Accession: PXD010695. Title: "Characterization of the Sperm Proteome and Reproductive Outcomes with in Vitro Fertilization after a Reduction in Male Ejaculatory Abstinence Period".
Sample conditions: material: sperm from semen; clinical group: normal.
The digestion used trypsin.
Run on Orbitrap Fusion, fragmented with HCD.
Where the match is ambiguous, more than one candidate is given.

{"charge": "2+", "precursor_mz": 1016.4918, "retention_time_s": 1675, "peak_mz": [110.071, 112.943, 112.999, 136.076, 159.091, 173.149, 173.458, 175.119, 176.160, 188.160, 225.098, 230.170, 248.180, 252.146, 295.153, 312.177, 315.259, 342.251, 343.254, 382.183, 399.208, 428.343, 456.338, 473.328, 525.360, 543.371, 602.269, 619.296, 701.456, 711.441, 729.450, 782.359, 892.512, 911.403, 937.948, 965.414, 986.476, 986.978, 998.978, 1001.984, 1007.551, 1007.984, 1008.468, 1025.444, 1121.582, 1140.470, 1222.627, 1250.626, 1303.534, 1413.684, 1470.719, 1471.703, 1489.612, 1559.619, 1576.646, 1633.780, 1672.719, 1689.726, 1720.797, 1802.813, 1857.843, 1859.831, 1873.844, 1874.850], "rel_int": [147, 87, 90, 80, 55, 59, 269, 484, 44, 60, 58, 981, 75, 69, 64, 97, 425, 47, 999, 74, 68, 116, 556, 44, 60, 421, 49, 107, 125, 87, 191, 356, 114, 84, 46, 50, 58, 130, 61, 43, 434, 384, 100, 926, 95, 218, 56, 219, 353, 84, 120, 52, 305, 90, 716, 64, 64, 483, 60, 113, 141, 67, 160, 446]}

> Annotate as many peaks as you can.
y1 175.119; y2 312.177; y3 399.208; y5 619.296; y6 782.359; y7 911.403; y8 1025.444; y9 1140.470; y10 1303.534; y11 1489.612; y12 1576.646; y13 1689.726; b1 343.254; b2 456.338; b3 543.371; b4 729.450; b5 892.512; b7 1121.582; b8 1250.626; b9 1413.684; b10 1470.719; b11 1633.780; b12 1720.797; y2-NH3 295.153; y3-NH3 382.183; y5-NH3 602.269; y12-NH3 1559.619; b3-H2O 525.360; b4-H2O 711.441; a1 315.259; a2 428.343; a4 701.456; a8 1222.627; parent-NH3++ 1007.984; int. SH 225.098; imm. H 110.071; imm. Y 136.076; imm. W 159.091; intact tag 230.170

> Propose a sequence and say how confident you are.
{"[TMT6plex]-LISWYDNEYGYSHR": "near certain"}

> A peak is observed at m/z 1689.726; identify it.
The peak at m/z 1689.726 is the ion y13, which here means the last 13 residues (ISWYDNEYGYSHR), charge 1+.

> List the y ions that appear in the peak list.
y1, y2, y3, y5, y6, y7, y8, y9, y10, y11, y12 and y13.